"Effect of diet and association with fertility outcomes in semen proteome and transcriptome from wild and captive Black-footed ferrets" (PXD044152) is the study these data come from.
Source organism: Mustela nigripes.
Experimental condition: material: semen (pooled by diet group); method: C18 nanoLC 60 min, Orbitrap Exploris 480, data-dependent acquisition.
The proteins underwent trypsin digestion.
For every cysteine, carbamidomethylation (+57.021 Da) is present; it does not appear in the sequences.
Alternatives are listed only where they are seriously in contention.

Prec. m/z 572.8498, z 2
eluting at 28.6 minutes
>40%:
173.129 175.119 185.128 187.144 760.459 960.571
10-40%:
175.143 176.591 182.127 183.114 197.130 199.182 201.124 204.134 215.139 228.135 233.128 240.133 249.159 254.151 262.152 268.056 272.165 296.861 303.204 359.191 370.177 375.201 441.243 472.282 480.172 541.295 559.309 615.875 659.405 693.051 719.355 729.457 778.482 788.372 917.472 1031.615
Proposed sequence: IASLTSGLVVGK
Estimated probability: 99%
Lower-ranked matches: nothing close
Precursor mass error: -1.1 ppm | Bond coverage: 7 of 11 | Protein match: Sodium/potassium-transporting ATPase subunit alpha (ATP1A4, M3YR39) | Position in protein: 280-291 | Order not shown by the fragments: S6-V9, G11-K12
Fragment annotation: y2 204.134 | y3 303.204 | y7 659.405 | y8 760.459 | y10 960.571 | y11 1031.615 | b2 185.128 | b3 272.165 | y10-NH3++ 472.282 | b3-H2O 254.151 | internal LTSG 359.191